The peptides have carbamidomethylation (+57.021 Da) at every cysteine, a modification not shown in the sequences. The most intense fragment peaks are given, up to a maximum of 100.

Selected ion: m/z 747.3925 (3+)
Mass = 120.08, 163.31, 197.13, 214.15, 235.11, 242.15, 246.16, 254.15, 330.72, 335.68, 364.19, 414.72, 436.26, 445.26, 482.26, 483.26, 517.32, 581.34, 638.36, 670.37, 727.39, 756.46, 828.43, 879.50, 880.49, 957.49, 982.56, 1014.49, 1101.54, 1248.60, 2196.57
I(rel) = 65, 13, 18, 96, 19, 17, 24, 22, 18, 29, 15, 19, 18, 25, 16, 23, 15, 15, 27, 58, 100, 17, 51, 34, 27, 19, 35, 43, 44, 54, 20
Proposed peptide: QIPGVLDVGIFSGETGPQAQAR
Match confidence: 0.99
Modified residues: none; Chemical formula: C98H158N28O32; Precursor mass error: -1.8 ppm; Intensity explained: 73%; Cleavages seen: 11 of 21; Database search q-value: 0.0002; Observed mass: 2239.156 Da; Stretches of unproven order: Q1-I2, P3-G9, P17-Q18, A19-Q20, A21-R22
Annotation: 727.39 -> y7, 214.15 -> a2, 120.08 -> F immonium, 670.37 -> y6, 1248.60 -> y12, 828.43 -> y8, 1101.54 -> y11, 1014.49 -> y10, 879.50 -> b9, 335.68 -> y6++, 445.26 -> y4, 246.16 -> y2, 254.15 -> internal PGV, 414.72 -> y8++, 957.49 -> y9, 242.15 -> b2, 482.26 -> internal PGVLD, 364.19 -> y7++

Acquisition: Species in the dataset: Lathyrus oleraceus and Aspergillus oryzae RIB40. For digestion, trypsin was used. Mass spectrometer used: Orbitrap Exploris 480.